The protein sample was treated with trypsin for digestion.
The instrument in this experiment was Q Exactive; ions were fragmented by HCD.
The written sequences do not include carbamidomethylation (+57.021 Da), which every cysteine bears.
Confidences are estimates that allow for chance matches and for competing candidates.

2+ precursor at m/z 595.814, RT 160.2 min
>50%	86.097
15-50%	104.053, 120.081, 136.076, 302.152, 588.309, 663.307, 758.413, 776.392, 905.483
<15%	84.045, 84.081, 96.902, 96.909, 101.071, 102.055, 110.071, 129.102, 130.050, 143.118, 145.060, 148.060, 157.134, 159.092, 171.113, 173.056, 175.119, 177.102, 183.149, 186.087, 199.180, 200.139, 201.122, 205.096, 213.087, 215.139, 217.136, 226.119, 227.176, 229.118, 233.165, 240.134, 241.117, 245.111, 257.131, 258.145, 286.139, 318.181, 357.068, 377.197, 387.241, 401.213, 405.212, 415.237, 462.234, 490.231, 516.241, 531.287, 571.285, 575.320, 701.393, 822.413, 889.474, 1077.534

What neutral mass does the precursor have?
Neutral mass = 2 × (m/z − 1.00728) = 1189.613 Da.

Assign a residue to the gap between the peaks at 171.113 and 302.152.
Subtraction gives 131.039, which matches the residue mass of methionine (M) (131.040).

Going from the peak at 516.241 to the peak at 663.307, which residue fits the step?
Between the peaks lies a gap of 147.066, matching phenylalanine (F), for which the residue mass is 147.068.

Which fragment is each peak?
148.06: y1 +E | 245.11: y2 +P | 401.21: y3 +R | 516.24: y4 +D | 663.31: y5 +F | 776.39: y6 +L | 889.47: y7 +I | 1077.53: y9 +GM | 171.11: b2 +LG | 302.15: b3 +M | 415.24: b4 +I | 130.05: y1-18 | 143.12: a2 | 387.24: a4 | 199.18: IL-28 internal | 227.18: IL internal | 84.05: immonium E-18 | 86.10: immonium L/I | 102.06: immonium E | 104.05: immonium M | 120.08: immonium F

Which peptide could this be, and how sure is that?
LGMILFDRPE
Probability: 0.99
Next best: none close